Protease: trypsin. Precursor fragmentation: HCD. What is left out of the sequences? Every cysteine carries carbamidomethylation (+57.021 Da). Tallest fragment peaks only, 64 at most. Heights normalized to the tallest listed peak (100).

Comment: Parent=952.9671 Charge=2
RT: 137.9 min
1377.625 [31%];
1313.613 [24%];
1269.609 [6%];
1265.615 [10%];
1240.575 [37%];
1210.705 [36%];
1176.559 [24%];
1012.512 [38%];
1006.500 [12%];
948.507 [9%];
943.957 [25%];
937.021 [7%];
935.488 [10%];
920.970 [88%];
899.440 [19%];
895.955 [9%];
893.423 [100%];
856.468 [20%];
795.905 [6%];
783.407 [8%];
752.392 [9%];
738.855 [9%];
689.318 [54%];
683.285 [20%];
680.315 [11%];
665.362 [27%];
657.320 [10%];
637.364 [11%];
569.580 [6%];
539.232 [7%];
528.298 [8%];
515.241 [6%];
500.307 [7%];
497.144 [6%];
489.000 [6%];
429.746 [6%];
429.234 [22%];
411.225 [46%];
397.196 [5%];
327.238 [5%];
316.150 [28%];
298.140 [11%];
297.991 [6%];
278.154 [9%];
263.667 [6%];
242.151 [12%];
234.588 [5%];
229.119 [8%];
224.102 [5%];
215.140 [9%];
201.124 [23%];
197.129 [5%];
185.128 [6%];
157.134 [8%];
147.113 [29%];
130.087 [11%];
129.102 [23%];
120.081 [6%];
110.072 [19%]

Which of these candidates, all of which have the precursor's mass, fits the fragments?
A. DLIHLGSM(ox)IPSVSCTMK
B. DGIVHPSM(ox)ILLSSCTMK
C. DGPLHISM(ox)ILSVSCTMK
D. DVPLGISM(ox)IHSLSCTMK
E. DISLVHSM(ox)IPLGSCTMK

The answer is E, DISLVHSM(ox)IPLGSCTMK. Matches (b and y ions) = 5 for A, 3 for B, 3 for C, 3 for D and 17 for E.

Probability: 0.99
Ions assigned: 893.42 y8; 920.97 p-CH4SO++; 689.32 y12++; 411.23 b4-H2O; 1012.51 b9; 1240.58 y11; 1377.63 y12; 147.11 y1; 316.15 b3; 665.36 b6; 943.96 p-H2O++; 201.12 a2; 129.10 y1-H2O; 429.23 b4; 683.29 y6; 110.07 imm(H); 1006.50 y9; 298.14 b3-H2O; 637.36 a6; 130.09 y1-NH3; 680.32 y12-H2O++; 657.32 y12-CH4SO++; 278.15 y2; 752.39 b7; 738.86 y13++; 229.12 b2; 528.30 b5; 500.31 a5; 539.23 y4